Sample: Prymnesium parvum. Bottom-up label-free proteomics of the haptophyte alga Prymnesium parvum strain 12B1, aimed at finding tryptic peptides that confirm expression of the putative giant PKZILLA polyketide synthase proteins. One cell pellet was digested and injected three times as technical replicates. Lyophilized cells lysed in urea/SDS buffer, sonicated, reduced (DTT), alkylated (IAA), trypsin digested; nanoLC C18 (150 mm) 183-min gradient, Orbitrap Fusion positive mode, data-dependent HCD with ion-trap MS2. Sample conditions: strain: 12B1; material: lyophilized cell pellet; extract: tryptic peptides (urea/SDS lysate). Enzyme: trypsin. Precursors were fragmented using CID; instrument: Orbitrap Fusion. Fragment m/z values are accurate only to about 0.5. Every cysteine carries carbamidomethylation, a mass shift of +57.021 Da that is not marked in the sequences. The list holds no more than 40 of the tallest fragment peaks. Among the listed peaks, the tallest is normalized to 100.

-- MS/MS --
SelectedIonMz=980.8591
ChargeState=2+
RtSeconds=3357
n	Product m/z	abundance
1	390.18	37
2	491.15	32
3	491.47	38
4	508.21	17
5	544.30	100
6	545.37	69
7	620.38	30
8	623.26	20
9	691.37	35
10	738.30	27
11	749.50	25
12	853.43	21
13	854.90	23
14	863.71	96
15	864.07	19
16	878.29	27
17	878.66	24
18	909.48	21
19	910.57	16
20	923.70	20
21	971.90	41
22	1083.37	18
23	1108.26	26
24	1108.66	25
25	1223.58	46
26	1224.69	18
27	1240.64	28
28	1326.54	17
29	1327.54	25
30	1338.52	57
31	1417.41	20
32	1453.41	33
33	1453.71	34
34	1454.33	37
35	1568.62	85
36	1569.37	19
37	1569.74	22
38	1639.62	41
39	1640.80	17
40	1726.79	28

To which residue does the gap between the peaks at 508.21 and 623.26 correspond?
Delta = 115.05; match: aspartate (D) (residue mass 115.03).

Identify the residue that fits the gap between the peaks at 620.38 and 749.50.
Measured gap 129.12 versus residue mass 129.04: a match to glutamate (E).

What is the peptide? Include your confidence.
* YASADDDDDDEEETGWK [secure, 99%]

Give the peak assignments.
390.18 (y3), 491.47 (y4), 508.21 (b5), 620.38 (y5), 623.26 (b6), 738.30 (b7), 749.50 (y6), 853.43 (b8), 854.90 (y15-H2O²⁺), 863.71 (y15²⁺), 878.29 (y7), 971.90 (prec-H2O²⁺), 1083.37 (b10), 1108.26 (y9), 1223.58 (y10), 1224.69 (y10 isotope), 1338.52 (y11), 1453.71 (y12), 1568.62 (y13), 1639.62 (y14), 1640.80 (y14 isotope), 1726.79 (y15)